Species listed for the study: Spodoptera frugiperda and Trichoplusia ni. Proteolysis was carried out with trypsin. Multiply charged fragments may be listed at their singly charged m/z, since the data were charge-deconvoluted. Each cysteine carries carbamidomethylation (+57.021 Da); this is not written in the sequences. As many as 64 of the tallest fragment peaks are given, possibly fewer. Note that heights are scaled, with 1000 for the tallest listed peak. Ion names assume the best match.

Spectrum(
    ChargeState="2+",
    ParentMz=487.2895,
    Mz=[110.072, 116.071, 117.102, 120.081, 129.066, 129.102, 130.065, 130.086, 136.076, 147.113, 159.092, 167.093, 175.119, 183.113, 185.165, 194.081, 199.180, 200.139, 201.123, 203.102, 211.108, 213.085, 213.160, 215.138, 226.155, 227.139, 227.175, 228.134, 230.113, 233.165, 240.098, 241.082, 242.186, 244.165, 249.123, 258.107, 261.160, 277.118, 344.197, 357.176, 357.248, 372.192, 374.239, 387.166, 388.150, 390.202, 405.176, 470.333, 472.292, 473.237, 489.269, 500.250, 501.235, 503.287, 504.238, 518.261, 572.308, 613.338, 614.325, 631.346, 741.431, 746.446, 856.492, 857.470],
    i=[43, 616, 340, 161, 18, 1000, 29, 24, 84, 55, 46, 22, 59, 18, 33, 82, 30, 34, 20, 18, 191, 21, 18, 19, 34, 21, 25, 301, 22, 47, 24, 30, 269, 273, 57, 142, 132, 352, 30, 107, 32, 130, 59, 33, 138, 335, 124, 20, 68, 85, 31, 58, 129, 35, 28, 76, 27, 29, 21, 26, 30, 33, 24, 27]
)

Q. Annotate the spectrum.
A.
116.07,y1
390.20,int. EFL
228.13,b2
244.17,y2
211.11,b2-NH3
120.08,imm F
372.19,int. EFL-H2O
405.18,int. QEF
357.18,b3
518.26,int. QEFL
503.29,int. EFLL
200.14,a2
226.16,y2-H2O
746.45,y6
387.17,int. QEF-H2O
357.25,y3
857.47,y7-NH3
856.49,y7-H2O
227.14,y2-NH3
470.33,y4

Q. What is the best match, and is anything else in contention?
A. VQEFLLKP
Probability correct: 0.99

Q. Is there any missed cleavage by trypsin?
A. Missed sites: 0.

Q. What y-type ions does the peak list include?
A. y1, y2, y3, y4 and y6.